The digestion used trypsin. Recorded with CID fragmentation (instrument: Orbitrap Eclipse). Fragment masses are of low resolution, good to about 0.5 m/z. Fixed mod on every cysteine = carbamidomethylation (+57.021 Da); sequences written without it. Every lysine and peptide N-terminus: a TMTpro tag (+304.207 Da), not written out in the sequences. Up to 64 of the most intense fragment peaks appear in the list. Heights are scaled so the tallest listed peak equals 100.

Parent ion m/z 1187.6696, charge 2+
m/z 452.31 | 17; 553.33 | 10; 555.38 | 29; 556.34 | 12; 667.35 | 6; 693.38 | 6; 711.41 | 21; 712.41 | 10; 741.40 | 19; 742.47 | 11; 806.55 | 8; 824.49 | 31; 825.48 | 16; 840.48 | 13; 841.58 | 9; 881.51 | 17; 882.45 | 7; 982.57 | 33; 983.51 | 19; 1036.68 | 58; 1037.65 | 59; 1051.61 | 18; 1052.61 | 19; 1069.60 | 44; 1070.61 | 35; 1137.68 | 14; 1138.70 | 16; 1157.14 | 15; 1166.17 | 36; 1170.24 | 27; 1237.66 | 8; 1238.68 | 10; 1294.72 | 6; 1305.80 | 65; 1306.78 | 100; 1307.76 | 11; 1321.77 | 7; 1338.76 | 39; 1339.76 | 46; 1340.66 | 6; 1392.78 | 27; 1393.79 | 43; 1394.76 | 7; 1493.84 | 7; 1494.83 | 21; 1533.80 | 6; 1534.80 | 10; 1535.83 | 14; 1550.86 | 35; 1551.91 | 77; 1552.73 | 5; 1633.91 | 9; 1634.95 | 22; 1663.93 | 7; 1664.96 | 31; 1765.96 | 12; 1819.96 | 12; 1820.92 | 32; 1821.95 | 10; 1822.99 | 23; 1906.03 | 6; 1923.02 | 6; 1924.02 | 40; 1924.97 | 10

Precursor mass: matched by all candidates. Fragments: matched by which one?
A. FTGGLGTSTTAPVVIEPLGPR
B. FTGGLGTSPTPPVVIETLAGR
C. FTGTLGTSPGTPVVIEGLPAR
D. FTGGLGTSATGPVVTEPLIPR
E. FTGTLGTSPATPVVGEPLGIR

Candidate E, FTGTLGTSPATPVVGEPLGIR.

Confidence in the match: firm
Marked peaks: 1305.80: y13, 1036.68: y10, 1069.60: b8, 1338.76: b11, 1550.86: y16, 1070.61: b8+i, 982.57: b7, 824.49: b5, 555.38: y5, 1392.78: y14, 711.41: b4, 983.51: b7+i, 741.40: y7, 1052.61: b8-NH3, 1051.61: b8-H2O, 881.51: b6, 452.31: b1, 1138.70: a9, 825.48: b5+i, 1137.68: y11, 840.48: y8, 1819.96: b16, 556.34: y5+i, 742.47: y7+i, 1534.80: b13, 712.41: b4+i, 553.33: b2, 1633.91: b14, 1237.66: b10, 806.55: b5-H2O, 1663.93: y17, 1493.84: y15, 882.45: b6+i, 1321.77: b11-NH3, 1923.02: y20, 693.38: b4-H2O, 1906.03: y20-NH3, 667.35: y6-NH3, 1533.80: y16-NH3